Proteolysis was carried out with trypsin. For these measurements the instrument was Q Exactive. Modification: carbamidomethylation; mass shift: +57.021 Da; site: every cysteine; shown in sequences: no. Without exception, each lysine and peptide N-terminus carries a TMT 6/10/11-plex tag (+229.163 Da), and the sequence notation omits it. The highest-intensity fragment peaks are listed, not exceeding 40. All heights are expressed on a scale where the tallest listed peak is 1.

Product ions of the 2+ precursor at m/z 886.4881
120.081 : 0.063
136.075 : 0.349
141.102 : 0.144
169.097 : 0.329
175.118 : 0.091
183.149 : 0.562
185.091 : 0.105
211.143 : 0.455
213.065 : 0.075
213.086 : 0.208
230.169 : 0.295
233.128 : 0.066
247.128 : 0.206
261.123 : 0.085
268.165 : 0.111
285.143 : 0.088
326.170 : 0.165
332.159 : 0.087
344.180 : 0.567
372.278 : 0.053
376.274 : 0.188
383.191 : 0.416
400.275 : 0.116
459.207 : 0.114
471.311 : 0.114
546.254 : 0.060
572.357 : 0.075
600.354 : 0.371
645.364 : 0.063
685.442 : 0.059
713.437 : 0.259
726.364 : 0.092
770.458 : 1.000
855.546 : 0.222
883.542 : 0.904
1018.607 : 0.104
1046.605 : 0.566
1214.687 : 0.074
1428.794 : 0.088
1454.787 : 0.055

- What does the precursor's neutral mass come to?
  Take the m/z, subtract 1.00728, multiply what remains by 2, and you get 1770.962 Da.

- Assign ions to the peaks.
  136.075 = imm. Y, 141.102 = internal PA-CO, 169.097 = internal PA, 183.149 = internal PL-CO, 185.091 = internal DP-CO, 211.143 = internal PL, 213.086 = internal DP, 230.169 = whole tag, 233.128 = internal YP-CO, 247.128 = y_2, 261.123 = internal YP, 268.165 = internal PAV, 326.170 = y_3-H2O, 332.159 = internal YPA, 344.180 = y_3, 372.278 = a_2, 383.191 = internal PAVD, 400.275 = b_2, 459.207 = y_4, 471.311 = b_3, 572.357 = a_4, 600.354 = b_4, 685.442 = a_5, 713.437 = b_5, 726.364 = y_7, 770.458 = b_6, 855.546 = a_7, 883.542 = b_7, 1018.607 = a_8, 1046.605 = b_8, 1214.687 = b_10, 1428.794 = b_12

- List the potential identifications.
  1. GIAELGIYPAVDPLD: 99%

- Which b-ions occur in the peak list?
  b2, b3, b4, b5, b6, b7, b8, b10 and b12.